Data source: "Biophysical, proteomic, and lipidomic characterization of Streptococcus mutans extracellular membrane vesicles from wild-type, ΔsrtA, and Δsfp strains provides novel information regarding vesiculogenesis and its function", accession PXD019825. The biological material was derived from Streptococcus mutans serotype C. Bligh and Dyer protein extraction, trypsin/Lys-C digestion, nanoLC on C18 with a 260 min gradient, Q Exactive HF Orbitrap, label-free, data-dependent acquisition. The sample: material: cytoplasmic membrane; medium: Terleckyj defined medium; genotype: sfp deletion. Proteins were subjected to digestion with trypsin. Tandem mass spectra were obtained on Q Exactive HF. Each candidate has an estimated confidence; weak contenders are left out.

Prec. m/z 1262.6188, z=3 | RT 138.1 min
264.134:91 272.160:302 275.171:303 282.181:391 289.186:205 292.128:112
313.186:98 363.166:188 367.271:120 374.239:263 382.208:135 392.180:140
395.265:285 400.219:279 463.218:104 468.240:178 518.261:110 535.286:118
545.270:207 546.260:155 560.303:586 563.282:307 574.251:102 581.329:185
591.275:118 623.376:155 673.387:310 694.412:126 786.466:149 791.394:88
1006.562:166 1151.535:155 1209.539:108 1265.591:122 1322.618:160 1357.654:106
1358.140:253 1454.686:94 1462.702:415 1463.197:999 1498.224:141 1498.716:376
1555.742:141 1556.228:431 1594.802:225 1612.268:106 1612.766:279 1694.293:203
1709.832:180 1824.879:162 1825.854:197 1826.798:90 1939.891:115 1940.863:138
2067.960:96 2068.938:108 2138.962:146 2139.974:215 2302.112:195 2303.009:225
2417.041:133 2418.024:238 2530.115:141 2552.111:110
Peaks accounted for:
264.134 int QY-CO
272.160 b3
275.171 y3
282.181 int API
292.128 int QY
313.186 int LAQ
363.166 int AQY
374.239 y4
382.208 b4-H2O
392.180 int YLD
395.265 int PIAI
400.219 b4
463.218 int YLDA
535.286 a5
545.270 b5-H2O
546.260 b5-NH3
560.303 y6
563.282 b5
623.376 int PIAIID
673.387 y7
786.466 y8
791.394 b7
1006.562 y10
1151.535 y21 2+
1265.591 y23 2+
1357.654 y25 2+
1462.702 y27 2+
1463.197 y27 2+ isotope
1498.224 y28 2+
1498.716 y28 2+ isotope
1555.742 y29 2+
1594.802 y15
1612.268 y30 2+
1612.766 y30 2+ isotope
1709.832 y16
1824.879 y17
1939.891 y18
2067.960 y19
2138.962 y20
2139.974 y20 isotope
2417.041 y22
2418.024 y22 isotope
2530.115 y23
Top hit: SLAQYLDAPIAIIDYAQDDDSSREEGYIIGEVAGK, near certain, 99%
Modified residues: none; Elemental formula: C166H257N41O60; Monoisotopic mass: 3784.8319 Da; Mass error: +0.7 ppm; Share of listed intensity explained: 73%; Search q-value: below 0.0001; Protein match: Putative ribose-phosphate pyrophosphokinase 2 (prs2, Q8DU94); Residues: 186-220; Species: Streptococcus mutans